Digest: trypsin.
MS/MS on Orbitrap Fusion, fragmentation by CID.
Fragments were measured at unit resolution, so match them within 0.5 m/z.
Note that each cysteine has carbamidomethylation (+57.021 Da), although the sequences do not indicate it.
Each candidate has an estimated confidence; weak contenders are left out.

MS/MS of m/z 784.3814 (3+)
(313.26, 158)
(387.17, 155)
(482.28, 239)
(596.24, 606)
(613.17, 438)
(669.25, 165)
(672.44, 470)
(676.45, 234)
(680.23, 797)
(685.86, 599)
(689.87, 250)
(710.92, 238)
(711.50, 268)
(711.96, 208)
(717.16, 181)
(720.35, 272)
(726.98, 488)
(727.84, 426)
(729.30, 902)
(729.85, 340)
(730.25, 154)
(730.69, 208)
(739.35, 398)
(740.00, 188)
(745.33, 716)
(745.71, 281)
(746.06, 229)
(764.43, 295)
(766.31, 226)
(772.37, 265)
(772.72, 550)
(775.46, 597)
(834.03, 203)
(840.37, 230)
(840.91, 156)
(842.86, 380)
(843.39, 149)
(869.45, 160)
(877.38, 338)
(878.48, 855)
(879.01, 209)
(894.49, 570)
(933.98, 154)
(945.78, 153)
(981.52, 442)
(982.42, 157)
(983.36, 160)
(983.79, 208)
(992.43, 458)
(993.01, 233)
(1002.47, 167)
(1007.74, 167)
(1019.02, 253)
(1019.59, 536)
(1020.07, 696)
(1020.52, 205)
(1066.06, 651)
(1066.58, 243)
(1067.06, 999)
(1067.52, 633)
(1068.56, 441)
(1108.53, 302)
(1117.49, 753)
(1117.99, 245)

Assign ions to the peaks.
* 596.24 = b(5)
* 672.44 = y(6)
* 685.86 = y(13)++
* 729.30 = y(14)++
* 745.71 = b(21)+++
* 764.43 = b(7)-NH3
* 840.37 = b(16)++
* 842.86 = y(16)++
* 878.48 = y(17)++
* 894.49 = b(8)
* 945.78 = b(18)++
* 981.52 = b(9)
* 982.42 = b(9) isotope
* 992.43 = y(19)++
* 1002.47 = b(19)++
* 1066.06 = y(20)++
* 1067.06 = b(20)++
* 1117.49 = b(21)++

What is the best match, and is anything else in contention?
  GYFDLANISPGHNGHVPLNETV, 0.99